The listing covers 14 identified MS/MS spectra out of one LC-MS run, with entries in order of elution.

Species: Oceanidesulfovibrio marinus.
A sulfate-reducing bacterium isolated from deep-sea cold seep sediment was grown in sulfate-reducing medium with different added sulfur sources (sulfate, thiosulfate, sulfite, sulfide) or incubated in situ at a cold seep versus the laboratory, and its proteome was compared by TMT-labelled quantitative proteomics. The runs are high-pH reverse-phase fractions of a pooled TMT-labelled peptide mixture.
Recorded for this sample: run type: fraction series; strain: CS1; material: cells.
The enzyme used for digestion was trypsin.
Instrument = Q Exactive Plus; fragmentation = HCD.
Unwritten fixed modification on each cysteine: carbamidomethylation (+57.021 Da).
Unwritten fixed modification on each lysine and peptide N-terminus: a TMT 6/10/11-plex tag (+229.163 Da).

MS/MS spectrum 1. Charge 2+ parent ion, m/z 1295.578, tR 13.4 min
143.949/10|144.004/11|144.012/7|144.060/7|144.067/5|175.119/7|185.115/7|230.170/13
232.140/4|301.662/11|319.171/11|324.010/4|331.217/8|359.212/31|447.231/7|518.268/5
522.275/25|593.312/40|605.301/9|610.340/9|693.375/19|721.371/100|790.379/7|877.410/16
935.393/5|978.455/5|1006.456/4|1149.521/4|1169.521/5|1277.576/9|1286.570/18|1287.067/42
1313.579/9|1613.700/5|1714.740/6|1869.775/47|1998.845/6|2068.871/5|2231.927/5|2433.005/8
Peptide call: EYAQPCGNQGSYESGQSAQSGR
Conf.: confident
Molecular formula: C102[13C]4H161N32[15N]O41S
Theoretical neutral mass: 2589.1353 Da
Precursor neutral mass: 2589.141 Da
Residues the ladder does not order: P5-C6, G7-N8, G10-S11, G15-Q16
Peak identities: y(1) at 175.119, tag ion at 230.170, y(2) at 232.140, y(3) at 319.171, a(1) at 331.217, b(1) at 359.212, y(4) at 447.231, y(5) at 518.268, b(2) at 522.275, b(3) at 593.312, y(6) at 605.301, a(4) at 693.375, b(4) at 721.371, y(8) at 790.379, y(9) at 877.410, y(18)^2+ at 935.393, b(6) at 978.455, y(10) at 1006.456, b(8) at 1149.521, y(11) at 1169.521, b(9) at 1277.576, precursor-18^2+ at 1286.570, precursor-17^2+ at 1287.067, y(13) at 1313.579, y(18) at 1869.775, y(20) at 2068.871, y(21) at 2231.927

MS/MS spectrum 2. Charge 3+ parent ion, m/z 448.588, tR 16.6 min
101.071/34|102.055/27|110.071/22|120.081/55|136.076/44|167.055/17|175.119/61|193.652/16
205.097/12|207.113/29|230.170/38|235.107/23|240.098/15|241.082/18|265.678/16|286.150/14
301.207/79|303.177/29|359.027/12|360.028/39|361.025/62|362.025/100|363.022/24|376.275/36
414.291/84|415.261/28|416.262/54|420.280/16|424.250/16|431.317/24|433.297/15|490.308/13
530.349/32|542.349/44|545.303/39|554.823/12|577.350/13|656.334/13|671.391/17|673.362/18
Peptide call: AIQEQEIQR
Conf.: confident
Molecular formula: C54[13C]4H99N16[15N]O19
Theoretical neutral mass: 1342.7408 Da
Precursor neutral mass: 1342.742 Da
Residues the ladder does not order: none
Peak identities: immonium Q at 101.071, immonium E at 102.055, y(1) at 175.119, tag ion at 230.170, y(2)-17 at 286.150, b(1) at 301.207, y(2) at 303.177, b(2) at 414.291, y(3) at 416.262, b(3) at 542.349, y(4) at 545.303, y(5)-17 at 656.334, b(4) at 671.391, y(5) at 673.362

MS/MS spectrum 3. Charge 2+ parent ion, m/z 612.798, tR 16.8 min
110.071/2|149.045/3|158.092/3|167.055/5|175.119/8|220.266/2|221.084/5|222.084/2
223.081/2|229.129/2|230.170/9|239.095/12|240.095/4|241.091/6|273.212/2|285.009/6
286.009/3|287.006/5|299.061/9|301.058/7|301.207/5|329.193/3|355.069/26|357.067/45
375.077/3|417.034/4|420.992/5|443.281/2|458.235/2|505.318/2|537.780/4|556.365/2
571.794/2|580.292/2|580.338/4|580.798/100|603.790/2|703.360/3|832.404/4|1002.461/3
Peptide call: ASWEEM(ox)AR
Conf.: probable
Molecular formula: C49[13C]4H82N13[15N]O17S
Theoretical neutral mass: 1223.5808 Da
Precursor neutral mass: 1223.581 Da
Residues the ladder does not order: S2-E4, M6-A7
Peak identities: y(1)-17 at 158.092, y(1) at 175.119, y(2)-17 at 229.129, tag ion at 230.170, a(1) at 273.212, b(1) at 301.207, y(3)-64 at 329.193, y(4)-64 at 458.235, precursor-64^2+ at 580.798, precursor-18^2+ at 603.790, b(4) at 703.360, b(5) at 832.404

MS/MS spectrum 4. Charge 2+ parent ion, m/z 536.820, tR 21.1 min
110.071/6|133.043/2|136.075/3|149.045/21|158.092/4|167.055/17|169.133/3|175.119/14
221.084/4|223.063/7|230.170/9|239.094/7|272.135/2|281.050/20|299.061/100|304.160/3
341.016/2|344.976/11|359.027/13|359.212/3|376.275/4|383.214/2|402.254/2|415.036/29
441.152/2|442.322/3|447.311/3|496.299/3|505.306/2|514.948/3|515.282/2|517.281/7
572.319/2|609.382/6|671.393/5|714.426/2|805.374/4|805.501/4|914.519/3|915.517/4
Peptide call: EAAAVLGGR
Conf.: probable
Molecular formula: C43[13C]4H82N13[15N]O14
Theoretical neutral mass: 1071.6239 Da
Precursor neutral mass: 1071.625 Da
Residues the ladder does not order: L6-G8
Peak identities: y(1)-17 at 158.092, y(1) at 175.119, tag ion at 230.170, y(3)-17 at 272.135, b(1) at 359.212, b(4) at 572.319, b(5) at 671.393, y(8) at 714.426

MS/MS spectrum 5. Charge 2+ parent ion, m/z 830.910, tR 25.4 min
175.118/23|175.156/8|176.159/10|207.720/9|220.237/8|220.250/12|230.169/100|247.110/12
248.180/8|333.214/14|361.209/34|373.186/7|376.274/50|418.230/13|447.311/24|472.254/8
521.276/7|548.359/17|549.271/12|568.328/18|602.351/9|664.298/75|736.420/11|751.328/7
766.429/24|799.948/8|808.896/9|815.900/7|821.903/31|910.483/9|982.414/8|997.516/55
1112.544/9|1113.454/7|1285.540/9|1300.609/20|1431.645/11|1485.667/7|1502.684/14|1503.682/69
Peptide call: MGMDSSSGMTAK
Conf.: confident
Molecular formula: C61[13C]8H119N15[15N]2O23S3
Theoretical neutral mass: 1659.8036 Da
Precursor neutral mass: 1659.805 Da
Residues the ladder does not order: none
Peak identities: tag ion at 230.169, a(1) at 333.214, b(1) at 361.209, y(1) at 376.274, b(2) at 418.230, y(2) at 447.311, a(3) at 521.276, y(3) at 548.359, b(3) at 549.271, b(4) at 664.298, y(5) at 736.420, b(5) at 751.328, precursor-18^2+ at 821.903, y(7) at 910.483, b(8) at 982.414, y(8) at 997.516, y(9) at 1112.544, b(9) at 1113.454, b(11) at 1285.540, y(11) at 1300.609

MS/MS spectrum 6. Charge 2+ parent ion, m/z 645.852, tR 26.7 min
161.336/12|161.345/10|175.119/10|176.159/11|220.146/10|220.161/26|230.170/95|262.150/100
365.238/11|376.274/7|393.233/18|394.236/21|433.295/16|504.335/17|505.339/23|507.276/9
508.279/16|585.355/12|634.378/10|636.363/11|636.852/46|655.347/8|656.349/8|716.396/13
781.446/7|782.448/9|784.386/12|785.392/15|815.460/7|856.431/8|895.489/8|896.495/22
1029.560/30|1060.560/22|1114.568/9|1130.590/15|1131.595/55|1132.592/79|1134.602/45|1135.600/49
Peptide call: GNAIMVVDSR
Conf.: probable
Molecular formula: C51[13C]4H96N15[15N]O17S
Theoretical neutral mass: 1289.6965 Da
Precursor neutral mass: 1289.689 Da
Residues the ladder does not order: G1-I4, V7-D8
Peak identities: y(1) at 175.119, tag ion at 230.170, y(2) at 262.150, b(4) at 585.355, precursor-18^2+ at 636.852, b(5) at 716.396, b(6) at 815.460, b(8) at 1029.560

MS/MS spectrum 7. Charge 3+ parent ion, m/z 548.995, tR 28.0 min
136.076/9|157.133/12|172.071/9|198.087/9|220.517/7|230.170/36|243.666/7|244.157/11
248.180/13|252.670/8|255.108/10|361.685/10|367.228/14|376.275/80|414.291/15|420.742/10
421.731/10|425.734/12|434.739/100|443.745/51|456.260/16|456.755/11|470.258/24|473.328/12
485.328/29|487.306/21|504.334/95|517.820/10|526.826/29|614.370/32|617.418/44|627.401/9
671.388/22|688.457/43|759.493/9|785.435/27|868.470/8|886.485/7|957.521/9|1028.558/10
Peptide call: ALAEGNTAALQK
Conf.: confident
Molecular formula: C66[13C]8H127N17[15N]2O22
Theoretical neutral mass: 1643.9612 Da
Precursor neutral mass: 1643.963 Da
Residues the ladder does not order: A1-L2
Peak identities: internal-GN at 172.071, tag ion at 230.170, y(2)-17^2+ at 244.157, y(2)^2+ at 252.670, y(1) at 376.275, b(2) at 414.291, b(3) at 485.328, y(2)-17 at 487.306, y(2) at 504.334, b(4) at 614.370, y(3) at 617.418, b(5) at 671.388, y(4) at 688.457, y(5) at 759.493, b(6) at 785.435, b(7)-18 at 868.470, b(7) at 886.485, b(8) at 957.521, b(9) at 1028.558

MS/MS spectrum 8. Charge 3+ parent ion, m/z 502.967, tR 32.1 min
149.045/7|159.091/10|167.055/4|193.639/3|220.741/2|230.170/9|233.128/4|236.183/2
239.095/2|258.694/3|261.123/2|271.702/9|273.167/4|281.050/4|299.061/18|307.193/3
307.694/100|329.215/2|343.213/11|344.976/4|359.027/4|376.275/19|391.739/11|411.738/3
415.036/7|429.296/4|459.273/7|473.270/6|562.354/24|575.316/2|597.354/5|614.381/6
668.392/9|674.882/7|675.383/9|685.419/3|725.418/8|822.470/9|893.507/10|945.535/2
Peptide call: RLDAPYWK
Conf.: confident
Molecular formula: C66[13C]8H113N15[15N]2O16
Theoretical neutral mass: 1505.8760 Da
Precursor neutral mass: 1505.879 Da
Residues the ladder does not order: L2-D3
Peak identities: immonium W at 159.091, b(1)^2+ at 193.639, tag ion at 230.170, internal-PY-28 at 233.128, internal-PY at 261.123, y(2)-17^2+ at 273.167, b(3)^2+ at 307.694, b(4)^2+ at 343.213, y(1) at 376.275, b(5)^2+ at 391.739, y(4)^2+ at 411.738, b(6)^2+ at 473.270, y(2) at 562.354, b(3)-17 at 597.354, b(3) at 614.381, b(4)-17 at 668.392, b(4) at 685.419, y(3) at 725.418, y(4) at 822.470, y(5) at 893.507, b(6) at 945.535

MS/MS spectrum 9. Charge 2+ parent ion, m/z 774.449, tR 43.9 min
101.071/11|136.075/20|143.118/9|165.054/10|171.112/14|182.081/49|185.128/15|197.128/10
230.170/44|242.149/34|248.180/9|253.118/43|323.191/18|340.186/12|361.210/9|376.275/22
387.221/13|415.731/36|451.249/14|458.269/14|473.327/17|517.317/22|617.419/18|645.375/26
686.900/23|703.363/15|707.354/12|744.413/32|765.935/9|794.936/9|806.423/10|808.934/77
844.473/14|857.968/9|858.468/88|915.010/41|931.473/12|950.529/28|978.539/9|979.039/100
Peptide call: MNIDIDQLK
Conf.: probable
Molecular formula: C62[13C]8H120N14[15N]2O20S
Theoretical neutral mass: 1546.8795 Da
Precursor neutral mass: 1546.883 Da
Residues the ladder does not order: N2-D4, I5-D6, Q7-L8
Peak identities: immonium Q at 101.071, tag ion at 230.170, b(1) at 361.210, y(1) at 376.275, y(3) at 617.419, b(4) at 703.363, precursor-17^2+ at 765.935, b(6) at 931.473

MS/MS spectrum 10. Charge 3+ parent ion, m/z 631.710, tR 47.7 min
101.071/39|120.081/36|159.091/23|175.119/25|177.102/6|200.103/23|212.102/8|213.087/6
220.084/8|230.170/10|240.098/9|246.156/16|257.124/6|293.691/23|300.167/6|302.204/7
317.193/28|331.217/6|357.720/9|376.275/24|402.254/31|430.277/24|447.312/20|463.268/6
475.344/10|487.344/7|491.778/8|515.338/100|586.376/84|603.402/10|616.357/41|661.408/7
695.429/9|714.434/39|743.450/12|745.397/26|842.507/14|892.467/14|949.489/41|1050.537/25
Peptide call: TIGLEVVGAEGYVK
Conf.: probable
Molecular formula: C81[13C]8H147N17[15N]2O25
Theoretical neutral mass: 1892.1025 Da
Precursor neutral mass: 1892.108 Da
Residues the ladder does not order: I2-E5, V6-E10, G11-Y12
Peak identities: tag ion at 230.170, b(1) at 331.217, y(1) at 376.275, y(2) at 475.344, y(4) at 695.429, b(5) at 743.450
Probably mixed in: TALAQQTGFEWLAAR (3+), giving y(1) at 175.119, y(2) at 246.156, y(3) at 317.193, b(2) at 402.254, y(4) at 430.277, b(3) at 515.338, b(4) at 586.376, y(5) at 616.357, b(5) at 714.434, y(6) at 745.397, y(7) at 892.467, y(8) at 949.489, y(9) at 1050.537

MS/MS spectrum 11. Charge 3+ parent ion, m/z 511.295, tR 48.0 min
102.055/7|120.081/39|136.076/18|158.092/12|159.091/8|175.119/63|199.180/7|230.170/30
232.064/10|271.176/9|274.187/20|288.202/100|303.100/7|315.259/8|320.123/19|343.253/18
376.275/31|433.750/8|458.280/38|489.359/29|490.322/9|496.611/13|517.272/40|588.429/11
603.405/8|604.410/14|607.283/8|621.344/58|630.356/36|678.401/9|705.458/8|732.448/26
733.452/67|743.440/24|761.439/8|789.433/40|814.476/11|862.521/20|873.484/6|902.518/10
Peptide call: IDYPALLNEVR
Conf.: confident
Molecular formula: C67[13C]4H115N16[15N]O20
Theoretical neutral mass: 1530.8609 Da
Precursor neutral mass: 1530.863 Da
Residues the ladder does not order: N8-E9
Peak identities: immonium E at 102.055, immonium Y at 136.076, y(1)-17 at 158.092, y(1) at 175.119, tag ion at 230.170, y(2) at 274.187, a(1) at 315.259, b(1) at 343.253, b(2) at 458.280, y(4) at 517.272, b(3) at 621.344, y(5) at 630.356, y(6) at 743.440, a(5) at 761.439, b(5) at 789.433, y(7) at 814.476, b(6) at 902.518

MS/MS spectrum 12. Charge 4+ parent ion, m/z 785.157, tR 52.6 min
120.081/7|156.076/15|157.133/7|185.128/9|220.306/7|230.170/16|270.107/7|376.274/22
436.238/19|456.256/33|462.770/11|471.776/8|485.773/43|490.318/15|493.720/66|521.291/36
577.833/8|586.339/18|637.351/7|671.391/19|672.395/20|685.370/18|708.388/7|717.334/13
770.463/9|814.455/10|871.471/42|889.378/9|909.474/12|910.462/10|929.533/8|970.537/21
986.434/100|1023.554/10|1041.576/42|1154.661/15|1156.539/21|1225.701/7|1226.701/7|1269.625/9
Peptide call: DLQLDGVAIAGTGNGSGLLGLPGDCTPPSR
Conf.: probable
Molecular formula: C130[13C]4H222N37[15N]O46S
Theoretical neutral mass: 3136.6026 Da
Precursor neutral mass: 3136.599 Da
Residues the ladder does not order: D1-Q3, L4-D5, G11-L18, G20-L21, G23-D24, C25-T26, P27-R30
Peak identities: internal-AI-28 at 157.133, internal-AI at 185.128, tag ion at 230.170, internal-PGD at 270.107, y(4) at 456.256, y(9)^2+ at 493.720, b(3) at 586.339, y(6) at 717.334, b(5) at 814.455, b(6) at 871.471, y(8) at 889.378, b(7) at 970.537, y(9) at 986.434, b(8) at 1041.576, b(9) at 1154.661, y(11) at 1156.539, b(10) at 1225.701, b(10) isotope at 1226.701, y(12) at 1269.625
Probably mixed in: EIAQVGTISANNDATIGNIIAEAM(ox)NK (4+), giving y(1) at 376.274, y(2) at 490.318, y(3) at 637.351, b(4) at 671.391, y(4) at 708.388, b(5) at 770.463

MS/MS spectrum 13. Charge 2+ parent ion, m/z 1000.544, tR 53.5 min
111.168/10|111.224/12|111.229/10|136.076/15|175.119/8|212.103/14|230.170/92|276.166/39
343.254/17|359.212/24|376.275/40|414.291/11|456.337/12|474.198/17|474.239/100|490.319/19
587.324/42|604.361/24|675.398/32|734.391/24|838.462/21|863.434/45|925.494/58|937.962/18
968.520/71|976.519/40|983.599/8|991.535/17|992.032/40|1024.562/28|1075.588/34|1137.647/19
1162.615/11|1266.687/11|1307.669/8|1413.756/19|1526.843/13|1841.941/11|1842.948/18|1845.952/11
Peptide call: EDIFELVSYANNK
Conf.: confident
Molecular formula: C85[13C]8H144N18[15N]2O28
Theoretical neutral mass: 1999.0668 Da
Precursor neutral mass: 1999.073 Da
Residues the ladder does not order: none
Peak identities: immonium Y at 136.076, tag ion at 230.170, b(1) at 359.212, y(1) at 376.275, b(2) at 474.239, y(2) at 490.319, b(3) at 587.324, y(3) at 604.361, y(4) at 675.398, b(4) at 734.391, y(5) at 838.462, b(5) at 863.434, y(6) at 925.494, b(6) at 976.519, precursor-18^2+ at 991.535, precursor-17^2+ at 992.032, y(7) at 1024.562, b(7) at 1075.588, y(8) at 1137.647, b(8) at 1162.615, y(9) at 1266.687, b(9)-18 at 1307.669, y(10) at 1413.756, y(11) at 1526.843

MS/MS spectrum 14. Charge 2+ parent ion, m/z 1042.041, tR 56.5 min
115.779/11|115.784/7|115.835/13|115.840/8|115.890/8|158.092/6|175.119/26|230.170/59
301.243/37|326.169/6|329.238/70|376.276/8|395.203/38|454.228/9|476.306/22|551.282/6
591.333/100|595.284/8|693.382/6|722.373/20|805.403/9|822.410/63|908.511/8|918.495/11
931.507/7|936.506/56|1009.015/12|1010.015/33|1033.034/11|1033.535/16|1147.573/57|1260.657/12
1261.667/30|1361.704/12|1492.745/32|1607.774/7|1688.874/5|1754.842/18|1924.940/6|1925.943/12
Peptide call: VFDMTLPLDQVAEGYR
Conf.: confident
Molecular formula: C91[13C]4H148N21[15N]O28S
Theoretical neutral mass: 2082.0659 Da
Precursor neutral mass: 2082.067 Da
Residues the ladder does not order: P7-D9, Q10-V11, A12-E13, G14-Y15
Peak identities: y(1)-17 at 158.092, y(1) at 175.119, tag ion at 230.170, a(1) at 301.243, internal-PLD at 326.169, b(1) at 329.238, y(3) at 395.203, internal-PLDQ at 454.228, b(2) at 476.306, b(3) at 591.333, y(5) at 595.284, b(4) at 722.373, b(5)-18 at 805.403, y(7) at 822.410, a(6) at 908.511, b(6)-18 at 918.495, b(6) at 936.506, precursor-18^2+ at 1033.034, precursor-17^2+ at 1033.535, y(10) at 1147.573, y(11) at 1260.657, b(9) at 1261.667, y(12) at 1361.704, y(13) at 1492.745, y(14) at 1607.774, b(13) at 1688.874, y(15) at 1754.842